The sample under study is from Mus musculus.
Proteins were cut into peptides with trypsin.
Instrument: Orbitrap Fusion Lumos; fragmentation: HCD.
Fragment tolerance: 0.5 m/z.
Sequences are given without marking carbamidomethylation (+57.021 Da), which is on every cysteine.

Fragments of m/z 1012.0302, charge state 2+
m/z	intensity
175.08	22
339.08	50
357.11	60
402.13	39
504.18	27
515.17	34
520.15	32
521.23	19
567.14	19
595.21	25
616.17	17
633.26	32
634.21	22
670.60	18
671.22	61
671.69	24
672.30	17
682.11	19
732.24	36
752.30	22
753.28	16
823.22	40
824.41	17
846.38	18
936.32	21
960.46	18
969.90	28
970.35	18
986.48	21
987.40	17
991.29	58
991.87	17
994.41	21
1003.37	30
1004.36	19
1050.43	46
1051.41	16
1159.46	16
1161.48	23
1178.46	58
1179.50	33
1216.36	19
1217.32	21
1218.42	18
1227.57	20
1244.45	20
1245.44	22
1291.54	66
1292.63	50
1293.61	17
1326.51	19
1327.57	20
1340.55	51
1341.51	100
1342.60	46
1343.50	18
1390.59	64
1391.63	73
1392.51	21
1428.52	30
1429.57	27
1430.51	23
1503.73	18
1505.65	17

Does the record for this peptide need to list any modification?
Yes. Mods: oxidation on M13.

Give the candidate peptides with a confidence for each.
EVQYIVLQNIATM[+15.9949]SIER [almost certain, 99%]

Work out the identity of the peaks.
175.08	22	y1
339.08	50	b3-H2O
357.11	60	b3
402.13	39	?
504.18	27	y4
515.17	34	?
520.15	32	b4
521.23	19	?
567.14	19	?
595.21	25	?
616.17	17	b5-NH3
633.26	32	b5
634.21	22	?
670.60	18	?
671.22	61	?
671.69	24	?
672.30	17	?
682.11	19	?
732.24	36	b6
752.30	22	y6
753.28	16	?
823.22	40	y7
824.41	17	y7 isotope
846.38	18	?
936.32	21	y8
960.46	18	?
969.90	28	?
970.35	18	?
986.48	21	?
987.40	17	?
991.29	58	?
991.87	17	?
994.41	21	?
1003.37	30	?
1004.36	19	?
1050.43	46	y9
1051.41	16	y9 isotope
1159.46	16	?
1161.48	23	y10-NH3
1178.46	58	y10
1179.50	33	y10 isotope
1216.36	19	?
1217.32	21	?
1218.42	18	?
1227.57	20	?
1244.45	20	?
1245.44	22	?
1291.54	66	y11
1292.63	50	y11 isotope
1293.61	17	?
1326.51	19	?
1327.57	20	?
1340.55	51	?
1341.51	100	?
1342.60	46	?
1343.50	18	?
1390.59	64	y12
1391.63	73	?
1392.51	21	?
1428.52	30	?
1429.57	27	?
1430.51	23	?
1503.73	18	y13
1505.65	17	?

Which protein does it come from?
AP-3 complex subunit beta-1 (Ap3b1, Q9Z1T1), residues 349 to 365.

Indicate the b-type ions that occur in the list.
b3, b4, b5 and b6.

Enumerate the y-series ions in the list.
y1, y4, y6, y7, y8, y9, y10, y11, y12 and y13.